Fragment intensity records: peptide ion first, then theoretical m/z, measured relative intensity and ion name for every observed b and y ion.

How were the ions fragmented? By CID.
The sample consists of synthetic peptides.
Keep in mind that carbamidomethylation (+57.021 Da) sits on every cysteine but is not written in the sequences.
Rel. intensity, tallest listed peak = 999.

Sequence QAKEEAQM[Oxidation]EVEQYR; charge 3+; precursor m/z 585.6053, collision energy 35
338.182   158 (y(2)); 457.241   53 (b(4)); 466.241   315 (y(3)); 485.719   473 (y(7)++); 531.232   315 (b(9)++);
549.748   210 (y(8)++); 595.283   999 (y(4)); 645.288   105 (b(11)++); 657.320   105 (b(6)); 694.352   368 (y(5));
709.317   158 (b(12)++); 778.357   105 (y(12)++); 785.379   105 (b(7)); 790.849   105 (b(13)++); 823.394   315 (y(6));
970.430   158 (y(7))

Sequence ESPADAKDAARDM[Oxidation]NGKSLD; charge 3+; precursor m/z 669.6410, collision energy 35
556.770   43 (b(11)++); 561.764   87 (y(10)++); 614.284   87 (b(12)++); 654.796   174 (y(12)++); 687.801   43 (b(13)++);
718.844   217 (y(13)++); 754.362   999 (y(14)++); 773.334   217 (b(15)++); 780.356   130 (y(7)); 811.876   217 (y(15)++);
814.358   87 (b(8)); 837.381   174 (b(16)++); 847.394   174 (y(16)++); 895.921   739 (y(17)++)

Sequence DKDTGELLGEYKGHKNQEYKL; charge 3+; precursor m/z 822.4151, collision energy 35
244.129   20 (b(2)); 260.197   20 (y(2)); 323.638   10 (b(6)++); 340.684   30 (y(5)++); 359.156   60 (b(3));
423.260   90 (y(3)); 460.204   20 (b(4)); 517.225   10 (b(5)); 530.283   10 (y(8)++); 552.303   10 (y(4));
558.793   60 (y(9)++); 611.285   10 (b(11)++); 622.841   20 (y(10)++); 646.268   40 (b(6)); 680.361   20 (y(5));
704.373   180 (y(11)++); 759.352   60 (b(7)); 768.894   20 (y(12)++); 772.373   330 (b(14)++); 794.404   90 (y(6));
797.405   280 (y(13)++); 836.420   40 (b(15)++); 853.947   160 (y(14)++); 872.436   60 (b(8)); 893.442   20 (b(16)++);
910.489   180 (y(15)++); 922.499   60 (y(7)); 929.457   20 (b(9)); 957.471   30 (b(17)++); 975.010   80 (y(16)++);
1003.521   380 (y(17)++); 1021.993   310 (b(18)++); 1054.045   599 (y(18)++); 1058.500   70 (b(10)); 1059.558   50 (y(8));
1103.524   390 (b(19)++); 1111.558   999 (y(19)++); 1116.580   100 (y(9)); 1167.572   10 (b(20)++); 1221.563   20 (b(11));
1244.675   20 (y(10)); 1349.658   30 (b(12)); 1407.738   10 (y(11))

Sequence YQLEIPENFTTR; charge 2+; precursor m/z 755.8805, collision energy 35
292.129   100 (b(2)); 377.214   20 (y(3)); 405.213   60 (b(3)); 534.256   130 (b(4)); 610.320   30 (y(10)++);
638.326   20 (y(5)); 647.340   350 (b(5)); 674.349   10 (y(11)++); 864.421   999 (y(7)); 977.505   180 (y(8));
1106.548   110 (y(9)); 1134.547   10 (b(9)); 1219.632   200 (y(10))

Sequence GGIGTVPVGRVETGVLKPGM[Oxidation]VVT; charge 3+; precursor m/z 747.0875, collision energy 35
386.203   12 (b(5)); 485.272   132 (b(6)); 497.296   12 (b(11)++); 522.259   12 (y(5)); 559.318   24 (y(11)++);
561.817   36 (b(12)++); 582.325   24 (b(7)); 612.341   48 (b(13)++); 619.312   181 (y(6)); 623.839   48 (y(12)++);
640.852   60 (b(14)++); 673.373   48 (y(13)++); 681.393   205 (b(8)); 690.386   253 (b(15)++); 738.414   409 (b(9));
779.935   24 (y(15)++); 810.975   289 (b(17)++); 859.502   12 (b(18)++); 860.491   120 (y(8)); 877.995   999 (y(17)++);
888.012   24 (b(19)++); 927.529   96 (y(18)++); 959.559   24 (y(9)); 961.530   96 (b(20)++); 978.053   60 (y(19)++);
993.584   12 (b(11)); 1006.564   120 (y(20)++); 1011.064   686 (b(21)++); 1016.581   36 (y(10)); 1060.598   132 (b(22)++);
1063.106   12 (y(21)++); 1117.629   12 (y(11)); 1122.627   24 (b(12)); 1246.671   12 (y(12)); 1379.764   12 (b(15))

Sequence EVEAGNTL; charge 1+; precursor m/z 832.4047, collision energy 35
347.193   32 (y(3)); 358.161   32 (b(3)); 404.214   48 (y(4)); 429.198   48 (b(4)); 475.251   628 (y(5));
486.219   113 (b(5)); 600.262   516 (b(6)); 604.294   677 (y(6)); 701.310   999 (b(7))

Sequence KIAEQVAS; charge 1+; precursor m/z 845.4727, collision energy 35
313.223   60 (b(3)); 442.266   170 (b(4)); 533.257   20 (y(5)); 570.325   110 (b(5)); 604.294   20 (y(6));
669.393   799 (b(6)); 717.378   40 (y(7)); 740.430   999 (b(7))